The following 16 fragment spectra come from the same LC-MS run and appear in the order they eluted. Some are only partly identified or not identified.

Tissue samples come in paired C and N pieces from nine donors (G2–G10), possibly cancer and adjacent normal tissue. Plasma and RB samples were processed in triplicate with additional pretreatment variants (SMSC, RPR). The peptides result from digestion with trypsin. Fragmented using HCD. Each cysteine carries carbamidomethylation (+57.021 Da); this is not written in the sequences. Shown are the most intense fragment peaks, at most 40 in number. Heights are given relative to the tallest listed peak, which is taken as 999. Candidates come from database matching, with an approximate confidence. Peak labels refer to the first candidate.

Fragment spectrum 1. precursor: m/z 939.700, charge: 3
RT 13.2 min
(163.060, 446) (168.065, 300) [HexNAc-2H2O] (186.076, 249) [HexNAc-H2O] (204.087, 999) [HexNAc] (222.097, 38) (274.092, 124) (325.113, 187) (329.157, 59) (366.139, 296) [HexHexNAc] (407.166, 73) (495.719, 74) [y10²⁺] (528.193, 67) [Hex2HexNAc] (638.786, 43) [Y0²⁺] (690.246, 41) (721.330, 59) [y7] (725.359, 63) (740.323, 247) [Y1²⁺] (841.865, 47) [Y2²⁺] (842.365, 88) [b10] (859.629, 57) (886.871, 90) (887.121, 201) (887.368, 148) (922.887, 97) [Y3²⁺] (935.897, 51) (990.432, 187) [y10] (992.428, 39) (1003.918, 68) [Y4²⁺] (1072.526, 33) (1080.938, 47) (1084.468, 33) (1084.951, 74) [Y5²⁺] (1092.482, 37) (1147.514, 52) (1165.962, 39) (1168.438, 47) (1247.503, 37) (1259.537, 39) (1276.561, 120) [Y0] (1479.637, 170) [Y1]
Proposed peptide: NATPGDTGAGCQK, glycosylated (about 1541 Da of glycan, composition uncertain)
Confidence in the match: 90%

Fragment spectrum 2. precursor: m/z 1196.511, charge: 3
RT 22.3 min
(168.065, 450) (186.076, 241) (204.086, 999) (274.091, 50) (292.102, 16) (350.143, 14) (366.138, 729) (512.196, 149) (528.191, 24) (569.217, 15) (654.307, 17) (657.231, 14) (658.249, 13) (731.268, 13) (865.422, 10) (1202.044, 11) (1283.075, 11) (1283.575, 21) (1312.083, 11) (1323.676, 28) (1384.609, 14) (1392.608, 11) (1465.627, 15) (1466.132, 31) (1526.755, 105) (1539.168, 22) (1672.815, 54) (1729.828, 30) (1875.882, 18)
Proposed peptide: none found

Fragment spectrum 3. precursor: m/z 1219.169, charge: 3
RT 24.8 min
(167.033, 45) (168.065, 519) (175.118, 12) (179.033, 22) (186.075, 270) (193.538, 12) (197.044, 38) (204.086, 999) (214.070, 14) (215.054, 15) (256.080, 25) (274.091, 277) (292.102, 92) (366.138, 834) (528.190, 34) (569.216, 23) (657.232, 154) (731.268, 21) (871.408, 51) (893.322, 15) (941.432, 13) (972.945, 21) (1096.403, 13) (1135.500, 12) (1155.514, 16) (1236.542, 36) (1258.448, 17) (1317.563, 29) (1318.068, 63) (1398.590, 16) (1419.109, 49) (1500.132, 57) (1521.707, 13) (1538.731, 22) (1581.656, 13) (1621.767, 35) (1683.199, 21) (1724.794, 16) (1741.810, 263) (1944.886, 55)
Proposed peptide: unknown

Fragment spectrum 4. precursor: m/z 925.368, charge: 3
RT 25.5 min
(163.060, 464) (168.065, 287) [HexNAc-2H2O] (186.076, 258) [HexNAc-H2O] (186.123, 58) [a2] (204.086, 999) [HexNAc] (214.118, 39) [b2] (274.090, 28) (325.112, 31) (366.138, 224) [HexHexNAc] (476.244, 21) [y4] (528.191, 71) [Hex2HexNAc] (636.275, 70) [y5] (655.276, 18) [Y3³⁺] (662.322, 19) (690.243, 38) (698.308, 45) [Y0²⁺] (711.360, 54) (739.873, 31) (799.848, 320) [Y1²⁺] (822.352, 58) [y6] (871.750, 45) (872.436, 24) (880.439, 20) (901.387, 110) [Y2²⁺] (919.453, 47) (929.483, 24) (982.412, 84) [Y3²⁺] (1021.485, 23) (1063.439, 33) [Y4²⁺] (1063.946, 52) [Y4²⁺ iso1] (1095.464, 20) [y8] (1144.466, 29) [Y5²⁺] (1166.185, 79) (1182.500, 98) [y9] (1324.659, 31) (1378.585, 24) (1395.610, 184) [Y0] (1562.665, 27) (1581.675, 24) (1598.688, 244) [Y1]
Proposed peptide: N(+1378.48)VSCLWCNTNK
Confidence in the match: 90%

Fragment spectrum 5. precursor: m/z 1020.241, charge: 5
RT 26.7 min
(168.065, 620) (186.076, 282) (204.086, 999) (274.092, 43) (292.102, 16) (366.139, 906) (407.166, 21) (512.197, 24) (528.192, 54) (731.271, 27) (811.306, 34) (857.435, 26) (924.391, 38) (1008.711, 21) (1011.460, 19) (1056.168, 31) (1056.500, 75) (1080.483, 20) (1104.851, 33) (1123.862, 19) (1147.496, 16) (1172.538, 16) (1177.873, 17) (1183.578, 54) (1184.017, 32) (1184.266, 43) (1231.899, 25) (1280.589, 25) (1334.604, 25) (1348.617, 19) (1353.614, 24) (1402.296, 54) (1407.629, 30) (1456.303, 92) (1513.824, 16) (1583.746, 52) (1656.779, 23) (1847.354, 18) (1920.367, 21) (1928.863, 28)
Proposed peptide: no confident match

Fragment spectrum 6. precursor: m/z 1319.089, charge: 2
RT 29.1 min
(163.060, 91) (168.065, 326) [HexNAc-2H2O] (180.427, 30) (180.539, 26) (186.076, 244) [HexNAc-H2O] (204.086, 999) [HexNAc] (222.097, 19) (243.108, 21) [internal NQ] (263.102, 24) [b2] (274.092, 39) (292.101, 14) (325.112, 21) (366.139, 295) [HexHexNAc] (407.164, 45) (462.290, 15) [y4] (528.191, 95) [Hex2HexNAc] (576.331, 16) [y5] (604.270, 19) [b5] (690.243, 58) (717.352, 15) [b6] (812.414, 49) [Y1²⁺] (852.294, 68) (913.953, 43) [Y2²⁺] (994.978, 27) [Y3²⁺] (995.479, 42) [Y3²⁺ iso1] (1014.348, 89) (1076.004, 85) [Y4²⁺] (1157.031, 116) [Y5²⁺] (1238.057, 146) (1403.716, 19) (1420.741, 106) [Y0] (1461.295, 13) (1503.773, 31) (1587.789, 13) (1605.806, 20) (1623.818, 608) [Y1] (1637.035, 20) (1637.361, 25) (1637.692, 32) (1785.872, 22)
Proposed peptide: FDVNQLQNTTIK, glycosylated (about 1216 Da of glycan, composition uncertain)
Confidence in the match: 90%

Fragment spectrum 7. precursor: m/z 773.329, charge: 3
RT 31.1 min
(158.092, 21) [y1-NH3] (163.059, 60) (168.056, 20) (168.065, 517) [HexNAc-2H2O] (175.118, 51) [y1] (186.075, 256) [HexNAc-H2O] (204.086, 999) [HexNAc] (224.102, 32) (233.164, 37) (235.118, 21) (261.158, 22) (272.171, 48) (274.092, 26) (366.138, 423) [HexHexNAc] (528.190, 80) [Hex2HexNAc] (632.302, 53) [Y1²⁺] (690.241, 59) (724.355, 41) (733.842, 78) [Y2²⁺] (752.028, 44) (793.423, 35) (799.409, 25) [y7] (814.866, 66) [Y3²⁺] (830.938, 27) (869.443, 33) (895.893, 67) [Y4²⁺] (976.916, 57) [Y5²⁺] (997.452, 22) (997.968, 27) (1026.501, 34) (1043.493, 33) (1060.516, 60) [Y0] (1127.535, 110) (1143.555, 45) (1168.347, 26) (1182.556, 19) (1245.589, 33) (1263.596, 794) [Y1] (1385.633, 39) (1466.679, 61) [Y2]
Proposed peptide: FNGSVSFFR with an N-glycan of about 1257 Da, composition not settled
Confidence in the match: 90%

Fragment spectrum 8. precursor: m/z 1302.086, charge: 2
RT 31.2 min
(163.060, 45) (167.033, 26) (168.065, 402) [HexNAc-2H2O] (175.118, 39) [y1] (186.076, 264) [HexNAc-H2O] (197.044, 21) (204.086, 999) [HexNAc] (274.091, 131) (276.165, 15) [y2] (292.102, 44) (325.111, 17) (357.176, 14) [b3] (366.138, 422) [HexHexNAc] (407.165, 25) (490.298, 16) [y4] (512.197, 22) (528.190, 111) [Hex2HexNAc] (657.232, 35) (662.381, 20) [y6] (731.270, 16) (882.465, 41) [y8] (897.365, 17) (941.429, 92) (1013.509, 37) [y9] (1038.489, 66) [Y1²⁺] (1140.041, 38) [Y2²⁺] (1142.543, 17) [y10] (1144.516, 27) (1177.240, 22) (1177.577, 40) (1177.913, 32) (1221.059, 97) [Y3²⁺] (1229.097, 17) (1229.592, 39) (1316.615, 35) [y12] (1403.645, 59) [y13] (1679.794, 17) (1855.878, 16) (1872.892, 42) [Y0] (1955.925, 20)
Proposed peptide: LENLSSSEMGYTATLTR, glycosylated (about 730 Da of glycan, composition uncertain)
Confidence in the match: 90%

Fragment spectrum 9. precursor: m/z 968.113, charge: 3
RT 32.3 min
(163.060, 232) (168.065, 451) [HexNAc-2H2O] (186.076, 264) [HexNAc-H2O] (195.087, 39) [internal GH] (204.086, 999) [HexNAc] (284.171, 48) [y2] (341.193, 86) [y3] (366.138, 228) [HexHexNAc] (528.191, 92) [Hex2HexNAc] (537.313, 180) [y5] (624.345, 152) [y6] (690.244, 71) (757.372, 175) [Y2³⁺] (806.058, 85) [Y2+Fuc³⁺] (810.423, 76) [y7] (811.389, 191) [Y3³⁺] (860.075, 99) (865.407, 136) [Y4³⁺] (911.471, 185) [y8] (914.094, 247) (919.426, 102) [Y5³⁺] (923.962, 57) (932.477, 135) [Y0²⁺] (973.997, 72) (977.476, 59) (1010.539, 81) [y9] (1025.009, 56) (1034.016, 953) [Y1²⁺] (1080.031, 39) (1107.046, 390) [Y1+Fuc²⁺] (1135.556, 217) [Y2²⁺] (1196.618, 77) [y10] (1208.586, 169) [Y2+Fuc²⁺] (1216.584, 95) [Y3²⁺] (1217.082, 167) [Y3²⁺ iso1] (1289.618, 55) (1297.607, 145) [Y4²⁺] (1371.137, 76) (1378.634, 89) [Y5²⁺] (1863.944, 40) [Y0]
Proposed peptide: IPN(+1038.38)NTQWVTWSPVGHK
Confidence in the match: 90%

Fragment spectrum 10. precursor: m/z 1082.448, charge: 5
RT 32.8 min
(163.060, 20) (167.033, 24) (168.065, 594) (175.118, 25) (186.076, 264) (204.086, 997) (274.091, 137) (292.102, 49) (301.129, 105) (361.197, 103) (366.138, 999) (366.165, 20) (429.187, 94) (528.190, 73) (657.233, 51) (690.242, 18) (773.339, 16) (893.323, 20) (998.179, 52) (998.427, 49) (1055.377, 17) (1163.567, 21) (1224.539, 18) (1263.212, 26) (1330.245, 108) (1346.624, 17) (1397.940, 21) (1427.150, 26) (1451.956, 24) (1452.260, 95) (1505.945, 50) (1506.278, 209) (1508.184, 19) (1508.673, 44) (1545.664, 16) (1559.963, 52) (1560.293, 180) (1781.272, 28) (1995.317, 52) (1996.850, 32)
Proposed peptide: not identified

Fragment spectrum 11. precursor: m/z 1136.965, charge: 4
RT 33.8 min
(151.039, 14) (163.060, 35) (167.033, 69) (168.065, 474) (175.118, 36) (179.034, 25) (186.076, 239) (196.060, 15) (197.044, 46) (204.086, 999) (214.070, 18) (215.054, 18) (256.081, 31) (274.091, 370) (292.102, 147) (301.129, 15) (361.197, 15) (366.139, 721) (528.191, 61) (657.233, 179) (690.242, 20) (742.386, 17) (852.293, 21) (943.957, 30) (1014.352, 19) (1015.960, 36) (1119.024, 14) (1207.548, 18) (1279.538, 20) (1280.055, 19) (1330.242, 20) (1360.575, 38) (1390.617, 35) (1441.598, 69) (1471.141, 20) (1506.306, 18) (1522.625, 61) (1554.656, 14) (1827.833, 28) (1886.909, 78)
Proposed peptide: none found

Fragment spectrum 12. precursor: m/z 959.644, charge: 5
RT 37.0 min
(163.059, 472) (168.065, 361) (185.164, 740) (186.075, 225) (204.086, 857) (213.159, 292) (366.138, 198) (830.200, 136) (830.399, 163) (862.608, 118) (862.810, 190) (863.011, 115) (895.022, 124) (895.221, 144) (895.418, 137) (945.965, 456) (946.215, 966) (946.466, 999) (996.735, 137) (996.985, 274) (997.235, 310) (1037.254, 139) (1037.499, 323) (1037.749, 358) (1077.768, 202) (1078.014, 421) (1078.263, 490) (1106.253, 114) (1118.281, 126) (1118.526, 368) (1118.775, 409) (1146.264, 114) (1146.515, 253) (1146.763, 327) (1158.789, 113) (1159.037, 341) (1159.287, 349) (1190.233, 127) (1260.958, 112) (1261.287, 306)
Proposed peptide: no confident match

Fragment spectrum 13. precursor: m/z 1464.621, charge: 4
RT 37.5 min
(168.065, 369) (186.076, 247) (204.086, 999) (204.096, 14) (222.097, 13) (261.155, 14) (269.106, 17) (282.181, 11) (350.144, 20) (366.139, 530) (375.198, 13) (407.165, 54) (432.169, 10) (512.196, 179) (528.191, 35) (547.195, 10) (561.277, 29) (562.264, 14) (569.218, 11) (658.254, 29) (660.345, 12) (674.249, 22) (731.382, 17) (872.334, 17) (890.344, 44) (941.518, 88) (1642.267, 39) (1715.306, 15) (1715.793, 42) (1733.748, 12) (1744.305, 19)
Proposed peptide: no reliable match

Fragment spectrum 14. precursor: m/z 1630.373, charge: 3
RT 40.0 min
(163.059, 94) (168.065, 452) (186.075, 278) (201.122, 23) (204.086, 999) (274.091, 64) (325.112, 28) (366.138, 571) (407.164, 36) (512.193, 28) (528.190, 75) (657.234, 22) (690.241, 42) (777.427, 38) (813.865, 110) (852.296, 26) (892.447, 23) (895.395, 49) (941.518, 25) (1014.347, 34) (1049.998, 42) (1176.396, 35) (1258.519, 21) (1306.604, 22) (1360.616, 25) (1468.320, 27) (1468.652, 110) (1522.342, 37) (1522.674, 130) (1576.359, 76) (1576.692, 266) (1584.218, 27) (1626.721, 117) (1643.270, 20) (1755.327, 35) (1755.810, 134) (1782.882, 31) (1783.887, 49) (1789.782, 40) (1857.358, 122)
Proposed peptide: not identified

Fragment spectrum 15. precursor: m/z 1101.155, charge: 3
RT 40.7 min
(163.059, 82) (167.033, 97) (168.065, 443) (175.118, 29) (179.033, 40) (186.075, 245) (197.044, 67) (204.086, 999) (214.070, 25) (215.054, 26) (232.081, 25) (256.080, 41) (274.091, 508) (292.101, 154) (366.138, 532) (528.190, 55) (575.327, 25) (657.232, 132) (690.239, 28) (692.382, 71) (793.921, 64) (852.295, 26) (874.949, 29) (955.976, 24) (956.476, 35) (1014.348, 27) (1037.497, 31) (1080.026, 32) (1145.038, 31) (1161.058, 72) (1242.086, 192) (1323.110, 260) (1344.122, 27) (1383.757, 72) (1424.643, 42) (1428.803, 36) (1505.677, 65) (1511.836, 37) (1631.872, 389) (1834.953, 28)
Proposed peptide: unidentified

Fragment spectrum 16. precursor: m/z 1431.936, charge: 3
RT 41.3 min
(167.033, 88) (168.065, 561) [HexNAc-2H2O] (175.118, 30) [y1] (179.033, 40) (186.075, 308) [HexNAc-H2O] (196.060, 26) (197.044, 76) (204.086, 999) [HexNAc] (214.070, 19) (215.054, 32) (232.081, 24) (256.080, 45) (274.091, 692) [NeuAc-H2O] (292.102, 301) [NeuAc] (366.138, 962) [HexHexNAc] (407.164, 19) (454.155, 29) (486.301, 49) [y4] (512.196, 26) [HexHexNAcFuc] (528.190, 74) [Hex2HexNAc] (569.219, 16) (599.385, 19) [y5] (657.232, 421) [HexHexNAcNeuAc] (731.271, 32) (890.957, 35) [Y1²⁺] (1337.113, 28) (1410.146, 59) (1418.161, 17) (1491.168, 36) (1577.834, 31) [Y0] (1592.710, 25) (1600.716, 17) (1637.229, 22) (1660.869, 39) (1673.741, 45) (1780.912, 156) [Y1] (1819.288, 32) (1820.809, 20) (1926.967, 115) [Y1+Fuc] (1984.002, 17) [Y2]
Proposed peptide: MIEN(+2715.96)GSLSFLPTLR
Confidence in the match: 90%